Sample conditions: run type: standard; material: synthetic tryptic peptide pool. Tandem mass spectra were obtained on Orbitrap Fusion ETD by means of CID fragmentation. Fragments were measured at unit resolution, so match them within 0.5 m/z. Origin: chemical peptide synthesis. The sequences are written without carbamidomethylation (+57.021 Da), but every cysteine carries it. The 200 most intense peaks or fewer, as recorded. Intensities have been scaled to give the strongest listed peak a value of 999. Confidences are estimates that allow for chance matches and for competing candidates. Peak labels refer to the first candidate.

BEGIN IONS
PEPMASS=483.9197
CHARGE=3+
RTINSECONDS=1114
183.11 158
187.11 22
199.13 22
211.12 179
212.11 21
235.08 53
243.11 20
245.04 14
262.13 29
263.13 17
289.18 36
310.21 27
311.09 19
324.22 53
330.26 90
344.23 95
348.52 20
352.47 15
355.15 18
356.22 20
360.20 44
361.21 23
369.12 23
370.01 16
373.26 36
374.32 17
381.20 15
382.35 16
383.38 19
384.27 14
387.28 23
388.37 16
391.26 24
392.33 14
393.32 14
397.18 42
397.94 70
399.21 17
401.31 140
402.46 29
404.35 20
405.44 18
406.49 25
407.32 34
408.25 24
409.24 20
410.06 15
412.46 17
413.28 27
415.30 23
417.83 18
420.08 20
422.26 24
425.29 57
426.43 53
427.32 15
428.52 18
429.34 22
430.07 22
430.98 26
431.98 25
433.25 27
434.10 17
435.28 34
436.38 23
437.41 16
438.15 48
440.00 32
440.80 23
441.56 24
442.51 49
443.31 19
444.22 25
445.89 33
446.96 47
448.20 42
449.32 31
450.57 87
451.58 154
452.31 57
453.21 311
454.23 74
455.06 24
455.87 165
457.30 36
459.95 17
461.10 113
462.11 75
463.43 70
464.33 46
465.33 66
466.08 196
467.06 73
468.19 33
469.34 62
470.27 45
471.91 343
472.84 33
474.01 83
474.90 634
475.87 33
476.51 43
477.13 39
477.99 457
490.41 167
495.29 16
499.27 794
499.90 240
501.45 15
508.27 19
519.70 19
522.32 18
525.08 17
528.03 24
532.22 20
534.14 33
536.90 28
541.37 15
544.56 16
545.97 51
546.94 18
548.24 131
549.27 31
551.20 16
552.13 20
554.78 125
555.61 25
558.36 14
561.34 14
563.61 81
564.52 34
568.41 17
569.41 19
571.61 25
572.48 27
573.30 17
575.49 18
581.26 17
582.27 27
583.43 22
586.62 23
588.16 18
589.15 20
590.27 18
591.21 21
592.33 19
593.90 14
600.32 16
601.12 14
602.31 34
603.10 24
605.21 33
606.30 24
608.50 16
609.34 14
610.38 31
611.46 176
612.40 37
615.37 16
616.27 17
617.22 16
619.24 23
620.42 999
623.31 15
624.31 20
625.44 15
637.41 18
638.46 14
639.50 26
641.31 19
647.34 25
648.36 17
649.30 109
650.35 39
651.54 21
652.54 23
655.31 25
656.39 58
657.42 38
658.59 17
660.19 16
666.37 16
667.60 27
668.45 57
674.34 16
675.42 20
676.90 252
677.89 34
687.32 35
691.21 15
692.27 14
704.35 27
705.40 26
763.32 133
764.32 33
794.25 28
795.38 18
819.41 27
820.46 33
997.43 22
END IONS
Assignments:
289.18  y3 +GGR
360.20  y4 +A
461.10  y5 +T
548.24  y6 +S
649.30  y7 +T
763.32  y8 +N
450.57  y9++ +H
997.43  y10 +P
499.27  y10++
563.61  y11++ +E
620.42  y12++ +I
676.90  y13++ +L
211.12  b2 +PL
324.22  b3 +I
453.21  b4 +E
687.32  b6 +PH
344.23  b6++
401.31  b7++ +N
490.41  y10-H2O++
554.78  y11-H2O++
611.46  y12-H2O++
183.11  a2
451.58  b8++ or y13+++
477.99  parent-H2O+++
454.23  b4 iso1
549.27  y6 iso1
650.35  y7 iso1
764.32  y8 iso1
Match: PLIEPHNTSTAGGR
ID confidence: confident, 99%
Alternative assignments: -
Molecular formula: C61H100N20O21; Theoretical neutral mass: 1448.7372 Da; Precursor mass error: +0.1 ppm; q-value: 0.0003; Specificity: one end was not made by the enzyme